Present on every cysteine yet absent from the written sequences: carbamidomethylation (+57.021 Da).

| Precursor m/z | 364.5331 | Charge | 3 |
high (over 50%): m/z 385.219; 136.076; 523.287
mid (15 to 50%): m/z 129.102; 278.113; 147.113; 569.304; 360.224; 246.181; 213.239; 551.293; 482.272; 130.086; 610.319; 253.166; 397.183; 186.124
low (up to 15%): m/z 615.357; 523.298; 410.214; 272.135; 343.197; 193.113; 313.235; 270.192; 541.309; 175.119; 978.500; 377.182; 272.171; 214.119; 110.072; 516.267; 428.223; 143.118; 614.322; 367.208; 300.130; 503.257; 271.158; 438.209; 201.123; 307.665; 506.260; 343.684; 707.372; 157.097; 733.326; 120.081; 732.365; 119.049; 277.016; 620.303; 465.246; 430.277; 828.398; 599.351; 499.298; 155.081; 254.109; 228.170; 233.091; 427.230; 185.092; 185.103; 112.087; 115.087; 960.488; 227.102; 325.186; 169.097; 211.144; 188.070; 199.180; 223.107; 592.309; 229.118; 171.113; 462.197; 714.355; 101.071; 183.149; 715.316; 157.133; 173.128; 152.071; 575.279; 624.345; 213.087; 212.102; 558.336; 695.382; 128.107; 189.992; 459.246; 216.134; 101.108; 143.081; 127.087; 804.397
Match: IRDPSYNVK
Estimated probability: 0.99
Modifications: none | Chemical formula: C48H78N14O15 | Monoisotopic mass: 1090.5771 Da | Precursor error: +0.3 ppm | Share of listed intensity explained: 74% | Bonds covered: 8 of 8 | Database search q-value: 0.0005 | Stretches of unproven order: none
Ion assignments:
147.113 → y1 +K
246.181 → y2 +V
360.224 → y3 +N
523.287 → y4 +Y
610.319 → y5 +S
707.372 → y6 +P
978.500 → y8 +RD
270.192 → b2 +IR
385.219 → b3 +D
193.113 → b3^2+
482.272 → b4 +P
569.304 → b5 +S
732.365 → b6 +Y
129.102 → y1-18
130.086 → y1-17
228.170 → y2-18
343.197 → y3-17
506.260 → y4-17
592.309 → y5-18
960.488 → y8-18
253.166 → b2-17
127.087 → b2-17^2+
367.208 → b3-18
465.246 → b4-17
551.293 → b5-18
714.355 → b6-18
828.398 → b7-18
541.309 → a5
157.097 → int(PS-28)
185.092 → int(PS)
186.124 → int(NV-28)
213.087 → int(DP)
214.119 → int(NV)
272.135 → int(RD)
278.113 → int(YN)
377.182 → int(YNV)
462.197 → int(PSYN)
101.108 → imm(K)
112.087 → imm(R-17)
136.076 → imm(Y)

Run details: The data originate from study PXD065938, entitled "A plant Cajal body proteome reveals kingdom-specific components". Sample from Nicotiana benthamiana. The study isolates plant Cajal bodies from Nicotiana benthamiana leaves by fluorescence-activated nuclei and particle sorting of coilin-GFP-labelled particles and profiles them by label-free proteomics against nuclear input and negative-control samples. TurboID proximity labelling with Cajal body proteins as baits, against free TurboID, complements the isolated proteome. The deposited runs are search-engine peak list partitions, each pooling spectra from all samples of one experiment. The sample: material: leaf; extract: streptavidin-enriched biotinylated proteins; treatment: biotin labelling; method: Q Exactive HF, top7; pooled peak list. Digestion protease: trypsin. Fragment peaks have been charge-reduced to 1+ wherever their charge could be determined.